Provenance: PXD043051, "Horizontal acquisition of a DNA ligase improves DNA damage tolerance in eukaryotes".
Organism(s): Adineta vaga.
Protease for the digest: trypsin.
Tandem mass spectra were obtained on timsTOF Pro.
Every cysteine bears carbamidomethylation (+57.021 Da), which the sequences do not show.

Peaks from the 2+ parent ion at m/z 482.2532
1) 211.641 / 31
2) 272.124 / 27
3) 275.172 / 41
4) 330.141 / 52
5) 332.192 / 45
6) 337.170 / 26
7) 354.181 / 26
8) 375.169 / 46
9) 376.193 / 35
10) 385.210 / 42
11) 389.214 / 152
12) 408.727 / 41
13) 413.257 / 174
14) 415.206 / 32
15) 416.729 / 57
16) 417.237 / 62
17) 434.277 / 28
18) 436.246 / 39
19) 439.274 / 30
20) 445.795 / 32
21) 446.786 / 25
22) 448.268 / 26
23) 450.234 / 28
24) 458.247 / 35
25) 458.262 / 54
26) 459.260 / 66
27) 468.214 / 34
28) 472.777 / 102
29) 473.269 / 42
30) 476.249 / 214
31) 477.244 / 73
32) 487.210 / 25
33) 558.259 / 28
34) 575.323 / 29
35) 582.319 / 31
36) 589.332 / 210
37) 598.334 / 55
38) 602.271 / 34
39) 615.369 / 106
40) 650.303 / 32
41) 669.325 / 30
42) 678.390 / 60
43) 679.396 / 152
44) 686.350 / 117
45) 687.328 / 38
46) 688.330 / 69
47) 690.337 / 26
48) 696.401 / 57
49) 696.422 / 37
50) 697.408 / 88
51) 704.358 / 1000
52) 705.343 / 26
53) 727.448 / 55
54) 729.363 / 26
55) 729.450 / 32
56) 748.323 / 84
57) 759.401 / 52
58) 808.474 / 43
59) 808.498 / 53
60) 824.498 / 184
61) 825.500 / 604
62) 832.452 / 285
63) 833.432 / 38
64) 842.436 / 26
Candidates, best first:
* MKDLSGGQK (prob. 0.99)
Mods: none | Chemical formula: C39H70N12O14S | Calculated mass: 962.4855 Da | Matched intensity: 42% | Cleavages seen: 7 of 8 | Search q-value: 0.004
Ions assigned: 704.358 = y7, 832.452 = y8, 476.249 = y5, 589.332 = y6, 389.214 = y4, 686.350 = y7-H2O, 416.729 = y8 2+, 330.141 = internal SGGQ, 375.169 = b3, 332.192 = y3, 275.172 = y2, 687.328 = y7-NH3, 558.259 = b5-NH3